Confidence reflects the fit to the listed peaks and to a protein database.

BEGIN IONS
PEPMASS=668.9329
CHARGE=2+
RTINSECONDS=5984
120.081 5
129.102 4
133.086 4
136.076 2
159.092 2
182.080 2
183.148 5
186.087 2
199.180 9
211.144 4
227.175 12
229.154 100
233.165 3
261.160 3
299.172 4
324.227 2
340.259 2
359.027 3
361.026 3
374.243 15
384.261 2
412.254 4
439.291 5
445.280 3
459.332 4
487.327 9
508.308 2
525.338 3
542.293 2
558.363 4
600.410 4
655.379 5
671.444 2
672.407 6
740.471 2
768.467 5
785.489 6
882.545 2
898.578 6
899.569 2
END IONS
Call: LIFIIANIPLPL - likely; or LLFIIANIPLPL - unlikely
The I/L forms fit the peaks equally well.
Peak annotations for the first candidate: 120.081 -> F immonium, 186.087 -> AN internal, 199.180 -> a2, 211.144 -> y2-H2O, 227.175 -> b2, 229.154 -> y2, 233.165 -> IF-CO internal, 261.160 -> IF internal, 299.172 -> IAN internal, 324.227 -> y3-H2O, 374.243 -> b3, 412.254 -> IIAN internal, 439.291 -> y4, 445.280 -> FIIA internal, 459.332 -> a4, 487.327 -> b4, 600.410 -> b5, 671.444 -> b6, 768.467 -> b7-NH3, 785.489 -> b7, 898.578 -> b8

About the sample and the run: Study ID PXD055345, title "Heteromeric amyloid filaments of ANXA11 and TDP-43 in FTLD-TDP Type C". Sample species: Homo sapiens. Sample conditions: material: prefrontal cortex, sarkosyl-insoluble filament extract; clinical group: FTLD-TDP type C; extract: sarkosyl-insoluble, chymotrypsin digest; fraction: 5. Digestion protease: chymotrypsin. The peptide ions were fragmented by HCD; the mass spectrometer was Q Exactive Plus.